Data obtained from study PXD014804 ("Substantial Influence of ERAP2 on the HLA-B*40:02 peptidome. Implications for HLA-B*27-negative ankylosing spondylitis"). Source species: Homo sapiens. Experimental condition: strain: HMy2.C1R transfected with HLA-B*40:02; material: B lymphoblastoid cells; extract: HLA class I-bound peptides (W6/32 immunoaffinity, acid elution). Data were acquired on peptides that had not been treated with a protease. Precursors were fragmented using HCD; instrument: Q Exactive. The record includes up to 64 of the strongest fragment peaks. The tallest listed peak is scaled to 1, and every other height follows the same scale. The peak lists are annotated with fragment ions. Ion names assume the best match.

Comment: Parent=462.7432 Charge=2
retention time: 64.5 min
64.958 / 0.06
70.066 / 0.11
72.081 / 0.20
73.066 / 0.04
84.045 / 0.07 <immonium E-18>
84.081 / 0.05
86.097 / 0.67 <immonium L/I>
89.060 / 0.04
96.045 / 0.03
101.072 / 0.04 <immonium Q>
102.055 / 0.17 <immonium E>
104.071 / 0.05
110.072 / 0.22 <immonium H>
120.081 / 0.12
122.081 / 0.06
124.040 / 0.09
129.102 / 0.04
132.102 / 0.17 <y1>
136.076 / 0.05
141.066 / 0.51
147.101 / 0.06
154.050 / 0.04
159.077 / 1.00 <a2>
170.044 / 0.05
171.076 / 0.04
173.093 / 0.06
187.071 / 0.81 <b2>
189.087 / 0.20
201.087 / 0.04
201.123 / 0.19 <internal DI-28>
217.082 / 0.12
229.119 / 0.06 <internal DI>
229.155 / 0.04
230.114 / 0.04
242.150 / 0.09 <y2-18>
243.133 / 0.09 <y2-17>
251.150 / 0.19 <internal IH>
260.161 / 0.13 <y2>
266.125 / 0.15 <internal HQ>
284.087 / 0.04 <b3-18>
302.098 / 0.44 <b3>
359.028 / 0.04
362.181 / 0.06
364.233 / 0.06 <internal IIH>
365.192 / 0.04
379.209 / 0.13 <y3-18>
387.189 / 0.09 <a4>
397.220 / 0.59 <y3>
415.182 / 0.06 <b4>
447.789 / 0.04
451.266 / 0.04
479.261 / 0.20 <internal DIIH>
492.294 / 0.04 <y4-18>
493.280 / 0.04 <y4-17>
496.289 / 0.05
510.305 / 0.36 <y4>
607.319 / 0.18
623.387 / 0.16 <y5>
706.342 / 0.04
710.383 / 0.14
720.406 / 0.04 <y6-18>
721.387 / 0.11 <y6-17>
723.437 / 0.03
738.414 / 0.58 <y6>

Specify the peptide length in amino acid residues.
Its length is 8 residues.

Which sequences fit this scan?
GEDIIHQL (prob. 99%)